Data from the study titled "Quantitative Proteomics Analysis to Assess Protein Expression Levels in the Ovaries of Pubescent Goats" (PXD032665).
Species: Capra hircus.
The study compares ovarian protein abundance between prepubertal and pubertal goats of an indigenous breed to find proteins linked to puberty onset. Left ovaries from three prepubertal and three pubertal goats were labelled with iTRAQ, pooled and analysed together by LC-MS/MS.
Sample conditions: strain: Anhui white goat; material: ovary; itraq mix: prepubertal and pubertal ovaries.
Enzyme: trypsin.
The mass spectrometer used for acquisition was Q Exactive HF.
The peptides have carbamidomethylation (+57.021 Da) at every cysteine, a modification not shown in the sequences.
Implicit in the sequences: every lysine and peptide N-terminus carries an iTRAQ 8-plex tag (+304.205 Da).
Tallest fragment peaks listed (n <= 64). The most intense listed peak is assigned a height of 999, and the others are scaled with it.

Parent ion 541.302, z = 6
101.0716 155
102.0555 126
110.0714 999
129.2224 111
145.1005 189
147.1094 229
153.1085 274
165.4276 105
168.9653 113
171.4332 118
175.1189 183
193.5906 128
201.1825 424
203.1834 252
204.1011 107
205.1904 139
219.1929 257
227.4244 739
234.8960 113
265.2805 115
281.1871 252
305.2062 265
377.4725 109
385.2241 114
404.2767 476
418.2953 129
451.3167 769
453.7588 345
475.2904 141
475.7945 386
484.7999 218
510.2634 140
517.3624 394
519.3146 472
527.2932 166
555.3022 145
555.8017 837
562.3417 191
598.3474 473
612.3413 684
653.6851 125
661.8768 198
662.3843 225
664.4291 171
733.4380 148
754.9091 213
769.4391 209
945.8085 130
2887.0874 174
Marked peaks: y1 (451.3167); b1 (404.2767); b2 (517.3624); b4 (769.4391); b4^2 (385.2241); b5^2 (453.7588); b6^2 (527.2932); b7^2 (555.8017); b8^2 (612.3413); b9^2 (661.8768); b11^2 (754.9091); y2-NH3 (562.3417); y4-H2O (733.4380); Q immonium (101.0716); E immonium (102.0555); H immonium (110.0714); b9^2 isotope (662.3843)
Matches:
#1 VIHDHFGIVEGLM(ox)TTVHAITATQK - strong
Bonds covered: 10 of 23; Measured neutral mass: 3241.768 Da